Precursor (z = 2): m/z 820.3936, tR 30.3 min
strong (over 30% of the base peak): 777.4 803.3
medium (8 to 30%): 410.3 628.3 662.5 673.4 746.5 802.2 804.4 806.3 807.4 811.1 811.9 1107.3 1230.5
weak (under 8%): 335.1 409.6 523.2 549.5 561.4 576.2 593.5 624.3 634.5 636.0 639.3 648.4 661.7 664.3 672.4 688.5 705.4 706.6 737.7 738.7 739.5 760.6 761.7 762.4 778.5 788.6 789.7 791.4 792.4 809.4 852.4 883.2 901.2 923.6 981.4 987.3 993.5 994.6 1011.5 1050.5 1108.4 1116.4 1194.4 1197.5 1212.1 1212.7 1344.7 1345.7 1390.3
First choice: ELEASEELDTIC(cam)PK(+6) - 99%
Mods: carbamidomethylation on C12 and a heavy SILAC label on K14
Calculated mass: 1638.7754 Da
Backbone bonds with an ion: 7 of 13
Protein match: Glutaredoxin-3 (Glrx3, Q9CQM9)
Protein's organism: Mus musculus
Measured neutral mass: 1638.773 Da
Residues whose order the peaks leave open: E1-A4, S5-E6, C12-K14
Matched peaks: y3 (410.3), y4 (523.2), y5 (624.3), y6 (739.5), precursor-H2O^2+ (811.1), y7 (852.4), y8 (981.4), y10 (1197.5), b11 (1230.5)

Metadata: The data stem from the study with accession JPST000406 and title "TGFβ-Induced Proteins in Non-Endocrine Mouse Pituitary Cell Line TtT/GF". Origin (species): Mus musculus. The proteins had been digested by trypsin. The data come from LTQ Orbitrap. MS2 resolution: low (0.5 m/z tolerance).